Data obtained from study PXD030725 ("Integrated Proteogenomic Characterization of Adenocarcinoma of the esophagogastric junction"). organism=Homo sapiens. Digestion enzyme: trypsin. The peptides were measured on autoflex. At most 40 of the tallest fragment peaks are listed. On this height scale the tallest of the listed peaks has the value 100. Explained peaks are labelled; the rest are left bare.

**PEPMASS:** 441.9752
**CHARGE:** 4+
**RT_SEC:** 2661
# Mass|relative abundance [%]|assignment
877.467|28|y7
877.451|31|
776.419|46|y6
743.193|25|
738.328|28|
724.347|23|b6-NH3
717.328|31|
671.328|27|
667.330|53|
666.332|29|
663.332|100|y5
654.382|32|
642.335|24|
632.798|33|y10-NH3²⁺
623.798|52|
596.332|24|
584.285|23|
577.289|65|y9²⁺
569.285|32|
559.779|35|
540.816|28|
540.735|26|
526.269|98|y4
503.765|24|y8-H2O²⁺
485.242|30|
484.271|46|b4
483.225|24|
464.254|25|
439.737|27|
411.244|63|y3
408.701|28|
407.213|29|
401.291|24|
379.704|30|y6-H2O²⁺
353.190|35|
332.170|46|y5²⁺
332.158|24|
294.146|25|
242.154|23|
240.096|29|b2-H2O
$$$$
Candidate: QEILQEFTLHDHVR, very strong
PTMs: none
Elemental formula: C78H121N23O24
Backbone bonds with an ion: 7 of 13
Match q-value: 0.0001
Source protein: Galactoside alpha-(1,2)-fucosyltransferase 2 (FUT2, Q10981)
Residues: 162-175
Measured neutral mass: 1763.872 Da
Residues the ladder does not order: Q1-L4, E6-F7, H12-R14